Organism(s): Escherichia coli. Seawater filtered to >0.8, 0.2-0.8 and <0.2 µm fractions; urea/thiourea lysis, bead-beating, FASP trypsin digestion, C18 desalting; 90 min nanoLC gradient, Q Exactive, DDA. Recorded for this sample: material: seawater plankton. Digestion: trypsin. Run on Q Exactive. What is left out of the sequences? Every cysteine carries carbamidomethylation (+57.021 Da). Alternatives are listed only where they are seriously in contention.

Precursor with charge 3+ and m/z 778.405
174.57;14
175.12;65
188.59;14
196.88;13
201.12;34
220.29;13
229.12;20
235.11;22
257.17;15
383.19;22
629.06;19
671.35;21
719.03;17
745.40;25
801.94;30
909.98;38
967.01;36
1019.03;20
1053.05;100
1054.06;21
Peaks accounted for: 175.12 (y1+), 201.12 (a2+), 229.12 (b2+), 383.19 (b4-H2O+), 745.40 (y13++), 801.94 (y14++), 909.98 (y16++), 967.01 (y17++), 1053.05 (y19++)
Candidate: EVATNSELVQ[Deamidated]SGKSEISELRR
Confidence in the match: 70%